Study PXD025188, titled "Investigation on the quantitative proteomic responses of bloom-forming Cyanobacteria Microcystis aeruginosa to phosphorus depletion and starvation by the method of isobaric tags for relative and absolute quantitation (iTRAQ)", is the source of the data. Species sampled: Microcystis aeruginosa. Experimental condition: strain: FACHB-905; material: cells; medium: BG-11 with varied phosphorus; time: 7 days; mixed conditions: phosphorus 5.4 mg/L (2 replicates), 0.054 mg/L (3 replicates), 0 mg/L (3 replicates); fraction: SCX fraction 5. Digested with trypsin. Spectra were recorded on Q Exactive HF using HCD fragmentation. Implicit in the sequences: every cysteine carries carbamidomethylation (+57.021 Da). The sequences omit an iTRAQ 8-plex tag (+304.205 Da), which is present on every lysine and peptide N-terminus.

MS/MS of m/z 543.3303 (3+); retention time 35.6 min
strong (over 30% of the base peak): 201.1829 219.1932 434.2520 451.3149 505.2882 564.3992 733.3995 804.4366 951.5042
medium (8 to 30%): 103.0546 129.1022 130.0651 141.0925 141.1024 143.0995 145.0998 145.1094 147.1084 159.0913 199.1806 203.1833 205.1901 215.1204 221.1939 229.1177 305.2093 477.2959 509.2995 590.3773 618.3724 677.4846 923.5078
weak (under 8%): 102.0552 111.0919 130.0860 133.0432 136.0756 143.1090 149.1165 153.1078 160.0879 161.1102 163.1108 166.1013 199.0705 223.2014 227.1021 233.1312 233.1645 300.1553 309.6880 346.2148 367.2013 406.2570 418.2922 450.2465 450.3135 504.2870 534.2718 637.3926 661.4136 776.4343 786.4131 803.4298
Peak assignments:
451.3149: y1
564.3992: y2
677.4846: y3
434.2520: b1
505.2882: b2
618.3724: b3
733.3995: b4
804.4366: b5
951.5042: b6
406.2570: a1
477.2959: a2
590.3773: a3
923.5078: a6
229.1177: int(ID)
300.1553: int(AID)
102.0552: imm E
305.2093: cleaved tag
Leading candidate: EAIDAFILK
How sure: very high, 99%
Other contenders: none
PTMs: only the fixed ones; Elemental formula: C62[13C]14H126N16[15N]2O20; Calculated mass: 1626.9806 Da; Mass error: -7.1 ppm; Intensity explained: 54%; Backbone bonds with an ion: 8 of 8; Source protein: Argininosuccinate synthase (argG, B0JM14); Position in protein: 324-332; Species: Microcystis aeruginosa; Stretches of unproven order: none